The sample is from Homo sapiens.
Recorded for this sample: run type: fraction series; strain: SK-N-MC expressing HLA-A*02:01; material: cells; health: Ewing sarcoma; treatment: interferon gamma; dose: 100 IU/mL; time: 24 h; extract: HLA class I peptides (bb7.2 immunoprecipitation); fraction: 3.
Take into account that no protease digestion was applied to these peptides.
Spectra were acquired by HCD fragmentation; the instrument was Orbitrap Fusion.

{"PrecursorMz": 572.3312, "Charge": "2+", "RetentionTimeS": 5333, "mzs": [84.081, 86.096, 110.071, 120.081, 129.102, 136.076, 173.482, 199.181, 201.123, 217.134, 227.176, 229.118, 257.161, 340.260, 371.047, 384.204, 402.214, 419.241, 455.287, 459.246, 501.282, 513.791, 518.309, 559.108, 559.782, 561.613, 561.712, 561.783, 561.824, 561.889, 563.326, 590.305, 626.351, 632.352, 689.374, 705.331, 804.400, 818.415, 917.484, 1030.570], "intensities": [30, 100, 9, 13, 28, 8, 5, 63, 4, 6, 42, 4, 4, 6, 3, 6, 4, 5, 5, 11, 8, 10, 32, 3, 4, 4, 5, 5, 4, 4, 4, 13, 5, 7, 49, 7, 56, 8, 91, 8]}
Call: LLLDGNPFRV - 99%
Molecular formula: C53H86N14O14
Theoretical neutral mass: 1142.6448 Da
Protein match: Leucine-rich repeat-containing protein 40 (LRRC40, Q9H9A6)
Protein positions: 570-579
Organism: Homo sapiens
Neutral mass: 1142.648 Da
Fragment ions: {"y4": 518.309, "y5": 632.352, "y6": 689.374, "y7": 804.400, "y8": 917.484, "y8++": 459.246, "y9": 1030.570, "b2": 227.176, "b3": 340.260, "b4": 455.287, "b6": 626.351, "b9++": 513.791, "y2-NH3": 257.161, "y4-NH3": 501.282, "a2": 199.181, "precursor-H2O++": 563.326, "internal LD-CO": 201.123, "internal LD": 229.118, "imm. L/I": 86.096, "imm. F": 120.081}